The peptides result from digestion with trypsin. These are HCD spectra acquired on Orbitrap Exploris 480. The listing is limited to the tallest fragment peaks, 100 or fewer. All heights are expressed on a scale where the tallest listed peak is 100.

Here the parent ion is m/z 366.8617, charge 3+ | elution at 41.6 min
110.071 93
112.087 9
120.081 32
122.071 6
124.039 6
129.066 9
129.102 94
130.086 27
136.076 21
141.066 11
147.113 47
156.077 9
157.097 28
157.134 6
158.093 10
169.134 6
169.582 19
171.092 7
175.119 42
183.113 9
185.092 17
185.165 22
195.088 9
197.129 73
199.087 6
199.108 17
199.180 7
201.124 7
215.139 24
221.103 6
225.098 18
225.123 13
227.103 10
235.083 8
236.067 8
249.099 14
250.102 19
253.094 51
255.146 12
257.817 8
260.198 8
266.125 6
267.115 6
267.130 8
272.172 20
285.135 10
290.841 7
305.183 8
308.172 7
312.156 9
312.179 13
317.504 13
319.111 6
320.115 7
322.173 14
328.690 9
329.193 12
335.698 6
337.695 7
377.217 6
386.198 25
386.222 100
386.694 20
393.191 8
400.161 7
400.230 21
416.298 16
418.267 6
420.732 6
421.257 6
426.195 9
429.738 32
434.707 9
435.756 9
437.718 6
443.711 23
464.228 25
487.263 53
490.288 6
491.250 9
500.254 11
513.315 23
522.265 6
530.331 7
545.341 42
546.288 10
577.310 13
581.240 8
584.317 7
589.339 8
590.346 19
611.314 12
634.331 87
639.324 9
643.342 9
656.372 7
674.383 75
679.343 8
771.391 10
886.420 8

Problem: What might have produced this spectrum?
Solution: VIDHFTNPR
Est. probability: 99%

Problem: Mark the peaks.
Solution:
imm(H): 110.07
y5: 634.33
y4: 487.26
y1: 175.12
imm(F): 120.08
y6^2: 386.20
y7^2: 443.71
a2: 185.17
y2: 272.17
y2-NH3: 255.15
y8^2: 500.25
y1-NH3: 158.09
y6: 771.39
y7-H2O^2: 434.71
y8-H2O^2: 491.25
imm(R-NH3): 112.09
y7: 886.42
int(DHF): 400.16